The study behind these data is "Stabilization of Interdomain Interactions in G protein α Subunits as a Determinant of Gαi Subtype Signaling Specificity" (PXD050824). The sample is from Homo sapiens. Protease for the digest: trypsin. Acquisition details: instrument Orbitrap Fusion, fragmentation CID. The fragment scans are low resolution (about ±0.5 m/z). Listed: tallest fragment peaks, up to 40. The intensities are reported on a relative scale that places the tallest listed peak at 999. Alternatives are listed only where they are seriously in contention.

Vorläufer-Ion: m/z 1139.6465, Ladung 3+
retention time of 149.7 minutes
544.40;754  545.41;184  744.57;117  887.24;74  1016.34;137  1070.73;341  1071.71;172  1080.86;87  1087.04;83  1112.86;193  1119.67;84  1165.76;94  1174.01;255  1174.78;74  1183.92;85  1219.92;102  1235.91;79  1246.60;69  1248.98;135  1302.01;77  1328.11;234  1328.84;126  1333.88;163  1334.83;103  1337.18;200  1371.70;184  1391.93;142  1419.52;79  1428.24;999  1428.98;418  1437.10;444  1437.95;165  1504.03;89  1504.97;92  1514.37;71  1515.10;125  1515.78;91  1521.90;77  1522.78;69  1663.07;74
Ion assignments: {"544.40": "y3 +PAK(+229.16)", "744.57": "y5 +SL", "1070.73": "y9", "1183.92": "y10 +L", "1119.67": "b8", "1333.88": "b10 +DV", "1504.03": "b12 +GL", "1016.34": "b18++", "1174.01": "b21++ +SDL", "1337.18": "b25++", "1437.10": "b27++ +SL", "1165.76": "y10-H2O", "1248.98": "b23-H2O++", "1328.11": "b25-H2O++", "1428.24": "b27-H2O++", "545.41": "y3 iso1", "1071.71": "y9 iso1", "1334.83": "b10 iso1", "1504.97": "b12 iso1"}
Candidate peptides: {"(+229.16)-FLVVLNFGDVGLSAGLQASDLPASASLPAK(+229.16) via the M+1 peak": "unlikely, 30%", "(+229.16)-FLVVLN(+0.98)FGDVGLSAGLQASDLPASASLPAK(+229.16)": "unlikely, 20%"}
Precursor neutral mass: 3415.918 Da (M+1 peak)